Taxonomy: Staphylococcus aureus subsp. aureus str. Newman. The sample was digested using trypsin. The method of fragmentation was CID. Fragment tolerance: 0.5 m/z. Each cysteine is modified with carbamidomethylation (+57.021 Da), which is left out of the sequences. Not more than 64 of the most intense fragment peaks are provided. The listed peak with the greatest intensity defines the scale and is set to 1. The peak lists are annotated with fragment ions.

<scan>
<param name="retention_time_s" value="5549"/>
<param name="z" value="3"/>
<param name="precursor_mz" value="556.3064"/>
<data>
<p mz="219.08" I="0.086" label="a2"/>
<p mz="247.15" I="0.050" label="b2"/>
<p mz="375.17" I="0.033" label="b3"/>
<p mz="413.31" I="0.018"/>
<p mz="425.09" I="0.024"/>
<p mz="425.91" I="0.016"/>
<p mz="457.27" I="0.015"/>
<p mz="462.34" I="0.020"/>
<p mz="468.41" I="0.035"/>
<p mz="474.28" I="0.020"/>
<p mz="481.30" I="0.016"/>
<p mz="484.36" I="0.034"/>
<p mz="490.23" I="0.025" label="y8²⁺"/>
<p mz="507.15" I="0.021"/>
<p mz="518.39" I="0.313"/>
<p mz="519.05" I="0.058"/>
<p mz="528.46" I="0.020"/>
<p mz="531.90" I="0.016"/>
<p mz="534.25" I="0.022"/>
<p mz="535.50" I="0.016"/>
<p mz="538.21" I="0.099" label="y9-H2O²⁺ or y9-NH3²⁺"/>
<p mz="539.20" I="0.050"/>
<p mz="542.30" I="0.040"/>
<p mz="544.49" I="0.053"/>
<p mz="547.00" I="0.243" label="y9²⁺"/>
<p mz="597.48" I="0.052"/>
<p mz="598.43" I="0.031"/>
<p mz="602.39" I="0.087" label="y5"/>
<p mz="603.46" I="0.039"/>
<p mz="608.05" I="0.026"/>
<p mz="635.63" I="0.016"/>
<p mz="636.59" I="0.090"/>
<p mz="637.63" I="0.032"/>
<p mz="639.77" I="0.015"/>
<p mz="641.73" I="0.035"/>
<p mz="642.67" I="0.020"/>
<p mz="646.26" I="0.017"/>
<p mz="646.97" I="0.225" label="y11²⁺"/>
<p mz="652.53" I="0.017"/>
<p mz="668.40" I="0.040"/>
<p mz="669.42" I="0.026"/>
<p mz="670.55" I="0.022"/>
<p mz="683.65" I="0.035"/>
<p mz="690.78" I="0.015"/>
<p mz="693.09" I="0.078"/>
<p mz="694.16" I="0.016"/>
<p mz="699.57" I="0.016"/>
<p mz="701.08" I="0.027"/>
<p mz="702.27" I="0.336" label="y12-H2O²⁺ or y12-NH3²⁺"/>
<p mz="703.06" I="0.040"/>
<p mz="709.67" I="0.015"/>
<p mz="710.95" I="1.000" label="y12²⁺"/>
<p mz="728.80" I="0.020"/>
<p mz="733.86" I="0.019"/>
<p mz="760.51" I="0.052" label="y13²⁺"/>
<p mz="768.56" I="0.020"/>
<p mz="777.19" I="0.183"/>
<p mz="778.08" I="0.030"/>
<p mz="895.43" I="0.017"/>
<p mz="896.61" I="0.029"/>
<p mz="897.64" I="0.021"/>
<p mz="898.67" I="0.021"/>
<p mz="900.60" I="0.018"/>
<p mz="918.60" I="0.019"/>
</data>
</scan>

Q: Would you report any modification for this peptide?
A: Yes, record a heavy SILAC label on K14.

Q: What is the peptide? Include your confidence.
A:
- FVQSLLETFPVHNK(+8.01) 0.99

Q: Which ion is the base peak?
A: The m/z 710.95 peak is y12²⁺, meaning the last 12 residues (QSLLETFPVHNK), charge 2+.

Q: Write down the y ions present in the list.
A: y5, y8, y9, y11, y12 and y13.

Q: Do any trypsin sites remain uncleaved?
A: Missed sites: 0.